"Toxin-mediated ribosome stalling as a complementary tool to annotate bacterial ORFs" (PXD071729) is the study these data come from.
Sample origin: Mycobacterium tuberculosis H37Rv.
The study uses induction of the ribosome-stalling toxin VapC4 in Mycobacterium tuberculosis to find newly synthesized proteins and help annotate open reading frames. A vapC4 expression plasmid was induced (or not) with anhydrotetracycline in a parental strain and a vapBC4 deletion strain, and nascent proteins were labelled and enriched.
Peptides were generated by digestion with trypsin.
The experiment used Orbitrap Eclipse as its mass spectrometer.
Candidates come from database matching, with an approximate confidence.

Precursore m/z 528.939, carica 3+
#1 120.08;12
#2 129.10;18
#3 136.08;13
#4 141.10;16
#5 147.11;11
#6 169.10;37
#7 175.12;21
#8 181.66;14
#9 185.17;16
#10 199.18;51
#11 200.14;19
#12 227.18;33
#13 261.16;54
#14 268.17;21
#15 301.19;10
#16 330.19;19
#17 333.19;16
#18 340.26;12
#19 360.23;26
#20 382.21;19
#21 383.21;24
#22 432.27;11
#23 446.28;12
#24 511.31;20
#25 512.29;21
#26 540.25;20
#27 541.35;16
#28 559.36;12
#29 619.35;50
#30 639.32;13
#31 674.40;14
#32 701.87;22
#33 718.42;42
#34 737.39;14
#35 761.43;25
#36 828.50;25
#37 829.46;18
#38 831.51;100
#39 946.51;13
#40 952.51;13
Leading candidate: QGGEPAVNASDLIASR
ID confidence: high
Matched intensity: 18%
Bond coverage: 8 of 15
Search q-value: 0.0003
Protein: 3-hydroxyisobutyryl-CoA hydrolase (echA9, O53419)
Species: Mycobacterium tuberculosis
Residues the ladder does not order: Q1-A6, N8-A9, A14-S15
Identified fragments:
#1 120.08;12 (?)
#2 129.10;18 (?)
#3 136.08;13 (?)
#4 141.10;16 (?)
#5 147.11;11 (?)
#6 169.10;37 (?)
#7 175.12;21 (y1)
#8 181.66;14 (?)
#9 185.17;16 (?)
#10 199.18;51 (?)
#11 200.14;19 (?)
#12 227.18;33 (?)
#13 261.16;54 (?)
#14 268.17;21 (?)
#15 301.19;10 (?)
#16 330.19;19 (?)
#17 333.19;16 (y3)
#18 340.26;12 (?)
#19 360.23;26 (?)
#20 382.21;19 (?)
#21 383.21;24 (?)
#22 432.27;11 (?)
#23 446.28;12 (y4)
#24 511.31;20 (?)
#25 512.29;21 (?)
#26 540.25;20 (b6)
#27 541.35;16 (y5-H2O)
#28 559.36;12 (y5)
#29 619.35;50 (?)
#30 639.32;13 (b7)
#31 674.40;14 (y6)
#32 701.87;22 (?)
#33 718.42;42 (?)
#34 737.39;14 (?)
#35 761.43;25 (y7)
#36 828.50;25 (?)
#37 829.46;18 (?)
#38 831.51;100 (?)
#39 946.51;13 (y9)
#40 952.51;13 (?)
Likely co-fragmented peptide: LILVSAGGVTK [z=2] - y1 147.11; b2 227.18; b3 340.26; y7 619.35; y8 718.42; y9 831.51